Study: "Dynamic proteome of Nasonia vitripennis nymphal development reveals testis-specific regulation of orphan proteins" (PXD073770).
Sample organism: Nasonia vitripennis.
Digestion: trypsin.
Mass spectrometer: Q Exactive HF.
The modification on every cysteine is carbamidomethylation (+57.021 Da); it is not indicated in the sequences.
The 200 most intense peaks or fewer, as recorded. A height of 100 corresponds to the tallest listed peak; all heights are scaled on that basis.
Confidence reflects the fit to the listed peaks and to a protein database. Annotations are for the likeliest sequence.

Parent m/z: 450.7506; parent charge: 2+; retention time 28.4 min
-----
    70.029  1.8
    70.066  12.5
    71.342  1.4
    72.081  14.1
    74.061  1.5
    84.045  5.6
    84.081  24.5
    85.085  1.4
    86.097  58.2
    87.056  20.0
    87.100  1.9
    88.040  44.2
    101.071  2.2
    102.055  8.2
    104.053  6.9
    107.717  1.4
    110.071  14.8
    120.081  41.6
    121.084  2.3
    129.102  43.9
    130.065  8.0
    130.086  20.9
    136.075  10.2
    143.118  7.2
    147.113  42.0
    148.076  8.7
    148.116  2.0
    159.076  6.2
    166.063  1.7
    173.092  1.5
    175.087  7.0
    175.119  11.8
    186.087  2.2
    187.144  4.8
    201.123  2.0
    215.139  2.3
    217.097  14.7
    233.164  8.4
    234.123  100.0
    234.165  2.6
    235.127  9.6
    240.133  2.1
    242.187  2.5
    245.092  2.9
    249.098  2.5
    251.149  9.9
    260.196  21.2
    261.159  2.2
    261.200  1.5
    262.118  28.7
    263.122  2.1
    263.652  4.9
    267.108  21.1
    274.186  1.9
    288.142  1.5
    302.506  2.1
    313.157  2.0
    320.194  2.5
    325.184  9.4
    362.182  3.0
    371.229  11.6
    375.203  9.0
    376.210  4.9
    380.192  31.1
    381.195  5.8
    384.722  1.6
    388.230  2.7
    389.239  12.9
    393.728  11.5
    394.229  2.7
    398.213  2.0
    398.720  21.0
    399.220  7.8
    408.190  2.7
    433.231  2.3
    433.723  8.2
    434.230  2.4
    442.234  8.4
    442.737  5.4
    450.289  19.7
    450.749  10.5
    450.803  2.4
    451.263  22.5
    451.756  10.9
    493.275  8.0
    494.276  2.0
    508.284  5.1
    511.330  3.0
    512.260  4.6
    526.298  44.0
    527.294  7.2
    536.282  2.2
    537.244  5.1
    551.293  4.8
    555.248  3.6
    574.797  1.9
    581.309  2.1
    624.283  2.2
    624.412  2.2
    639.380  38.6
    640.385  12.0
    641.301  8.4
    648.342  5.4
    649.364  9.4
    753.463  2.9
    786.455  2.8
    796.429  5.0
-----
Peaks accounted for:
84.045  immonium E-H2O
84.081  immonium K-NH3
85.085  immonium K-NH3 13C
86.097  immonium L/I
87.056  a1
87.100  immonium L/I 13C
102.055  immonium E
110.071  immonium H
120.081  immonium F
121.084  immonium F 13C
129.102  y1-H2O
130.086  y1-NH3
147.113  y1
148.116  y1 13C
233.164  FI-CO internal
234.123  a2
234.165  FI-CO internal 13C
235.127  a2 13C
242.187  y2-H2O
245.092  b2-NH3
249.098  HE-H2O internal
251.149  IH internal
260.196  y2
261.159  FI internal
261.200  y2 13C
262.118  b2
263.122  b2 13C
263.652  y4²⁺
267.108  HE internal
320.194  y5²⁺
362.182  IHE-H2O internal
371.229  y3-H2O
375.203  b3
380.192  IHE internal
381.195  IHE internal 13C
384.722  y6-H2O²⁺
389.239  y3
393.728  y6²⁺
394.229  y6²⁺ 13C
442.234  p-NH3²⁺
442.737  p-NH3²⁺ 13C
450.749  p²⁺
493.275  IHEI internal
494.276  IHEI internal 13C
508.284  y4-H2O
512.260  b4
526.298  y4
624.283  b5-NH3
639.380  y5
640.385  y5 13C
641.301  b5
786.455  y6
Interpretation: NFIHEIK
Confidence: high, 99%
Chemical formula: C42H65N11O11 | Bond coverage: 6 of 6 | Precursor neutral mass: 899.487 Da | Order not shown by the fragments: none